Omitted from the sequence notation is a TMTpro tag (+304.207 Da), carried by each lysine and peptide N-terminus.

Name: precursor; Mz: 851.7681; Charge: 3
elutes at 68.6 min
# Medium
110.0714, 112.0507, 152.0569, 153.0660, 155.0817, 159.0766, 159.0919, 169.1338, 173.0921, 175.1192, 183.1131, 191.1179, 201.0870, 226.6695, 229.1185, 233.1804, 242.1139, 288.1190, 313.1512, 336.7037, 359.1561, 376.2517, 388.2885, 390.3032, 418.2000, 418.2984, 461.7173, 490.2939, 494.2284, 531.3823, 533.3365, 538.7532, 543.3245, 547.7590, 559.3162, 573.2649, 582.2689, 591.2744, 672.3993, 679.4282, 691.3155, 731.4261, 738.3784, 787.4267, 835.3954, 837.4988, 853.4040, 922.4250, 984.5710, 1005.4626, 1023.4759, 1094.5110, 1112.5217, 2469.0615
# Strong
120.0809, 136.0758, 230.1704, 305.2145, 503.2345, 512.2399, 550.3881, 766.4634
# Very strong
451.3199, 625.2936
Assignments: y1 +K at 451.3199 | y2 +V at 550.3881 | y3 +E at 679.4282 | y4 +S at 766.4634 | y5 +A at 837.4988 | y6 +F at 984.5710 | b1 +A at 376.2517 | b2 +N at 490.2939 | b3 +C(diox) at 625.2936 | b4 +I at 738.3784 | b5 +D at 853.4040 | b8 +STA at 1112.5217 | b5-H2O at 835.3954 | b6-H2O at 922.4250 | b7-H2O at 1023.4759 | b8-H2O at 1094.5110 | int. TA-H2O at 155.0817 | int. AS at 159.0766 | int. TA at 173.0921 | int. AE at 201.0870 | int. ID at 229.1185 | int. SAE at 288.1190 | int. ASAE at 359.1561 | imm. F at 120.0809 | tag ion at 305.2145
What it could be:
1. ANC(diox)IDSTASAEAVFASEVK, probability 0.90
Modified residues: dioxidation on C3
Calculated monoisotopic mass: 2552.2925 Da
Matched intensity: 54%
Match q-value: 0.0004
Taxon: Homo sapiens
Measured neutral mass: 2552.282 Da
Order not shown by the fragments: S6-A8, S9-V13

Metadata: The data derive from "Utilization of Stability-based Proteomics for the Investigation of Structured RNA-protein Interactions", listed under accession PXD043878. Sample source (organism): Homo sapiens. Experimental condition: strain: LNCaP; material: nuclear lysate. Proteins were cut into peptides with trypsin. Instrument: Orbitrap Exploris 480 (fragmentation by HCD).